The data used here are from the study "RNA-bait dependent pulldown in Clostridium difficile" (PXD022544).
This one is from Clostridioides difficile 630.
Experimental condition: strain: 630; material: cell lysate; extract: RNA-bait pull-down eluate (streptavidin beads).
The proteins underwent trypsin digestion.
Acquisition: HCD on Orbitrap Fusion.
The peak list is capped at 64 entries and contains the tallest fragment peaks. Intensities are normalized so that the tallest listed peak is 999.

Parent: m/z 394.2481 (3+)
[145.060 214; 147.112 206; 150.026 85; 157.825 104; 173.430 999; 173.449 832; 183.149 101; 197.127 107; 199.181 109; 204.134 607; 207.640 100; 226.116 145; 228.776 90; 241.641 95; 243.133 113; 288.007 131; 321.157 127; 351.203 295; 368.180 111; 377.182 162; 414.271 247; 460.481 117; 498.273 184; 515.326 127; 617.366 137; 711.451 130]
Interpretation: IDKIPVTPIGK
Est. probability: 0.99
PTMs: none | Molecular formula: C55H97N13O15 | Precursor mass error: -0.2 ppm | Matched intensity: 25% | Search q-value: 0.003 | Protein: Synthetase (CD630_14030, Q18BS4) | Location: 711-721 | Organism: Clostridioides difficile
Peak identities: y1 +K = 147.112, y2 +G = 204.134, y4 +PI = 414.271, y4++ = 207.640, y5 +T = 515.326, y7 +PV = 711.451